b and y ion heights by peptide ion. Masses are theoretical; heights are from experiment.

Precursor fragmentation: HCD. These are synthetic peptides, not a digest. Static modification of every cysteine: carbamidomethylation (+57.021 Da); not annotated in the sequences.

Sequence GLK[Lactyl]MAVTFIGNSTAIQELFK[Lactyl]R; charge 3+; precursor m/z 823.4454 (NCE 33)
1435.754   468 <y12>
1076.610   673 <y8>
1005.573   522 <y7>
892.489   864 <y6>
635.388   410 <y4>
522.303   498 <y3>
371.229   510 <b3>
175.119   999 <y1>
171.113   504 <b2>

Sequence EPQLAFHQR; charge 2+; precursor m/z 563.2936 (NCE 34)
899.485   236 <y7>
771.426   476 <y6>
658.342   999 <y5>
587.305   651 <y4>
498.772   95 <y8++>
440.236   410 <y3>
386.217   51 <y6++>
355.161   38 <b3>
329.675   47 <y5++>
303.178   250 <y2>
294.156   22 <y4++>
227.103   19 <b2>
175.119   190 <y1>

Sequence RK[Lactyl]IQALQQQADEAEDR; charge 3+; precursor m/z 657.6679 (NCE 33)
1302.592   17 <y11>
1189.508   114 <y10>
1166.664   14 <b9>
1061.449   250 <y9>
1038.605   118 <b8>
933.391   329 <y8>
910.547   435 <b7>
805.332   688 <y7>
782.488   711 <b6>
734.295   457 <y6>
669.404   999 <b5>
619.354   23 <b10++>
619.268   300 <y5>
598.367   358 <b4>
595.258   29 <y10++>
583.836   39 <b9++>
519.806   53 <b8++>
490.226   238 <y4>
470.309   143 <b3>
455.777   30 <b7++>
419.188   79 <y3>
391.748   75 <b6++>
357.224   33 <b2>
335.206   277 <b5++>
299.687   135 <b4++>
290.146   154 <y2>
175.119   298 <y1>

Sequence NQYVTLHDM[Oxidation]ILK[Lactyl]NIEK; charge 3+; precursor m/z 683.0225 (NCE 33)
1328.688   132 <y10>
1191.629   172 <y9>
929.567   82 <y7>
902.979   149 <y14++>
821.448   241 <y13++>
816.483   217 <y6>
771.913   320 <y12++>
721.390   118 <y11++>
703.398   286 <y5>
664.848   354 <y10++>
616.292   55 <b10++>
503.282   197 <y4>
406.172   184 <b3>
389.239   68 <y3>
352.203   57 <y5++>
276.155   219 <y2>
243.109   474 <b2>
147.113   999 <y1>

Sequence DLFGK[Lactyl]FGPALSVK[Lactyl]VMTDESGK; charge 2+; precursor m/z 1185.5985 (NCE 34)
1737.873   399 <y16>
1590.804   866 <y15>
1533.783   444 <y14>
1436.730   90 <y13>
1365.693   235 <y12>
1252.609   868 <y11>
1165.577   376 <y10>
1066.509   760 <y9>
866.392   651 <y8>
837.414   95 <b7>
802.440   66 <b14++>
780.393   143 <b6>
767.324   999 <y7>
636.284   579 <y6>
633.324   348 <b5>
535.236   316 <y5>
433.208   315 <b4>
420.209   251 <y4>
376.187   379 <b3>
291.166   325 <y3>
229.118   558 <b2>
204.134   158 <y2>
147.113   211 <y1>

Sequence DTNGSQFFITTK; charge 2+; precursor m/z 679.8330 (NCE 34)
1142.584   147 <y10>
1028.541   345 <y9>
971.520   198 <y8>
884.488   181 <y7>
756.429   413 <y6>
609.361   425 <y5>
462.292   309 <y4>
349.208   905 <y3>
248.160   429 <y2>
217.082   306 <b2>
147.113   999 <y1>

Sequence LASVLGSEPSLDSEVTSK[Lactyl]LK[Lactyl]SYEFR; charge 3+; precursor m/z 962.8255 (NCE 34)
1832.891   40 <y14>
1717.864   34 <y13>
1672.828   19 <b17>
1630.832   45 <y12>
1585.796   11 <b16>
1501.790   125 <y11>
1484.748   35 <b15>
1402.721   521 <y10>
1385.679   94 <b14>
1301.674   422 <y9>
1256.637   59 <b13>
1214.642   282 <y8>
1169.605   42 <b12>
1065.534   20 <y17++>
1054.578   14 <b11>
1014.525   730 <y7>
941.494   28 <b10>
901.441   874 <y6>
757.409   100 <b8>
701.325   999 <y5>
628.366   13 <b7>
614.293   292 <y4>
607.824   25 <y8++>
541.334   23 <b6>
507.766   18 <y7++>
484.313   56 <b5>
451.230   255 <y3>
451.224   255 <y6++>
371.229   155 <b4>
322.187   467 <y2>
272.160   114 <b3>
226.119   20 <y3++>
185.128   121 <b2>
175.119   246 <y1>

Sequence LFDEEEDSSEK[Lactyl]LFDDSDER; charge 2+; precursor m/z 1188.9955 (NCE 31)
1743.719   21 <y14>
1641.717   20 <b13>
1614.677   73 <y13>
1499.650   176 <y12>
1494.648   19 <b12>
1412.618   284 <y11>
1381.564   65 <b11>
1325.586   58 <y10>
1196.543   150 <y9>
1181.448   32 <b10>
1052.406   20 <b9>
996.427   665 <y8>
965.373   34 <b8>
883.343   999 <y7>
878.341   23 <b7>
736.274   580 <y6>
691.286   28 <b11++>
634.272   105 <b5>
621.247   387 <y5>
506.221   285 <y4>
505.229   145 <b4>
419.188   163 <y3>
376.187   132 <b3>
304.162   510 <y2>
261.160   243 <b2>
175.119   534 <y1>

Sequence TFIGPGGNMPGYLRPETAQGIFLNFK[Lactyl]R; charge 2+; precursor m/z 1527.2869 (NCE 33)
1687.826   274 <b16>
1592.843   972 <y13>
1461.731   316 <b14>
1366.748   615 <y11>
1265.700   313 <y10>
1155.607   335 <y19++>
1090.087   414 <y18++>
1066.604   291 <y8>
931.518   176 <y15++>
896.499   358 <y6>
749.430   279 <y5>
636.346   290 <y4>
249.123   584 <b2>
175.119   999 <y1>

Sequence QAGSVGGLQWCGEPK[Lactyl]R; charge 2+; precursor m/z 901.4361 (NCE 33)
1602.769   133 <y14>
1359.647   465 <y11>
1302.626   238 <y10>
798.410   44 <b9>
670.352   32 <b8>
658.352   420 <y5>
601.330   70 <y4>
500.246   25 <b6>
472.288   999 <y3>
443.225   22 <b5>
375.235   26 <y2>
344.156   146 <b4>
257.124   92 <b3>
200.103   178 <b2>
175.119   887 <y1>